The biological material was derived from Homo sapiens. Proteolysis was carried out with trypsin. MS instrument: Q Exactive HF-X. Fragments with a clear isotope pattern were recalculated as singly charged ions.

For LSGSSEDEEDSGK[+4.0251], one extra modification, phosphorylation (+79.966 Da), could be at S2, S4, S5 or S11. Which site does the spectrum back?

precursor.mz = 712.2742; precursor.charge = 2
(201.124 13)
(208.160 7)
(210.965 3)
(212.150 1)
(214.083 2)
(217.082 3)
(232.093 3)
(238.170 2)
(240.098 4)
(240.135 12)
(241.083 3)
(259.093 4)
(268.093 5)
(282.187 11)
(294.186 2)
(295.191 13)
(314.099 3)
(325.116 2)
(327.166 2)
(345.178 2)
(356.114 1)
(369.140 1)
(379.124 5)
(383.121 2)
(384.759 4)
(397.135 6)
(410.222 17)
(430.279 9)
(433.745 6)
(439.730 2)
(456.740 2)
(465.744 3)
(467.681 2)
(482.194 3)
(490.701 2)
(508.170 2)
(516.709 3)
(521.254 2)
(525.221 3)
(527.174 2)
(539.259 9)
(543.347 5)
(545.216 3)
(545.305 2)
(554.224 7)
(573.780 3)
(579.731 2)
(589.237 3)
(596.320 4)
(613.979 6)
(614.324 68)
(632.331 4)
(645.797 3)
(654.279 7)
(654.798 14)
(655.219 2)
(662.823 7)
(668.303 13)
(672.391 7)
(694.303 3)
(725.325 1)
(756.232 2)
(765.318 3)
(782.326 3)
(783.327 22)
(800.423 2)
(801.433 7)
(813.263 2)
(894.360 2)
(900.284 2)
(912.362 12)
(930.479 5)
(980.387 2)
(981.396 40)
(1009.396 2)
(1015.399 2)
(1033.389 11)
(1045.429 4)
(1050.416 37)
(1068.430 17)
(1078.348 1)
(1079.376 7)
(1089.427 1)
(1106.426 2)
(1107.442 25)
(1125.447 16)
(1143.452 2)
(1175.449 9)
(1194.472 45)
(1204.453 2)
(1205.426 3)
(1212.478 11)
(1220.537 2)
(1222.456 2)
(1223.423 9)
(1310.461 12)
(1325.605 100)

The modification is located at S5, i.e. LSGSS[+79.9663]EDEEDSGK[+4.0251]. Ion(s) b4 at 345.178 and y9 at 1079.376: match for S5, no match for S4. Agreement with b2 at 201.124, y9 at 1079.376 and y11 at 1223.423 is found for S5 but not for S2. S5 fits y4 at 410.222, y6 at 668.303 and y7 at 783.327; the alternative, S11, fails to.

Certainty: very strong
Ions assigned: 208.160 is y2, 295.191 is y3, 410.222 is y4, 539.259 is y5, 668.303 is y6, 783.327 is y7, 912.362 is y8, 1079.376 is y9, 1223.423 is y11, 1310.461 is y12, 201.124 is b2, 345.178 is b4, 756.232 is b7, 521.254 is y5-H2O, 765.318 is y7-H2O, 894.360 is y8-H2O, 981.396 is y9-H3PO4, 1068.430 is y10-H3PO4, 1125.447 is y11-H3PO4, 1205.426 is y11-H2O, 1212.478 is y12-H3PO4, 240.135 is b3-H2O, 327.166 is b4-H2O, 1175.449 is b12-H3PO4, 214.083 is int SGS-H2O, 232.093 is int SGS